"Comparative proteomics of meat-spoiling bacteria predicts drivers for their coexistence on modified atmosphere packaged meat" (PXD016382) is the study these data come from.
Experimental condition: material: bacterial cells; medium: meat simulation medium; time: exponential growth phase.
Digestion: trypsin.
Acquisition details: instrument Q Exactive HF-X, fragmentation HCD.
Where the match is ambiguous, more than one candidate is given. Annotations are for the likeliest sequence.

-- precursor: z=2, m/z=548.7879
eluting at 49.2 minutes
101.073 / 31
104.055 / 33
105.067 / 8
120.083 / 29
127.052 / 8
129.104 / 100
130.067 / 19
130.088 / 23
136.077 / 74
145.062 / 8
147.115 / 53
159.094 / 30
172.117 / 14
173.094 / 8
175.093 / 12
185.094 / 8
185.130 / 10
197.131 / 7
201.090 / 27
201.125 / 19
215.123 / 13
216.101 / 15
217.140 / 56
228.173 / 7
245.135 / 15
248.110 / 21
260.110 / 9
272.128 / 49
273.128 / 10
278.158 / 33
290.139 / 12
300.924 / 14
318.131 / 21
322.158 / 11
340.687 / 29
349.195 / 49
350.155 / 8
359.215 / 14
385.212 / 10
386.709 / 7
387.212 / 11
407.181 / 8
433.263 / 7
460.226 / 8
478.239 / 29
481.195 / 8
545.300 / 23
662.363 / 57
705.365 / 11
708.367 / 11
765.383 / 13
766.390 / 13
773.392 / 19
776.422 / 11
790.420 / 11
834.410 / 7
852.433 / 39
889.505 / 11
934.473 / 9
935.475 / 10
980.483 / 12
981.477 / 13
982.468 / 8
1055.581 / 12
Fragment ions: y1 +K (147.115); y6 (705.365); y7 +F (852.433); b2 +MI (245.135); y1-NH3 (130.088); y4-NH3^2 (215.123); y7-H2O (834.410); a2 (217.140); imm M (104.055); imm F (120.083)
Ranking:
* MIFMQAVEK: 0.90
Monoisotopic mass: 1095.5457 Da
Error: +14.2 ppm
Bonds covered: 3 of 8
Protein: DNA topoisomerase 4 subunit A (parC, A0AAW9JUK9)
Stretches of unproven order: M1-I2, M4-E8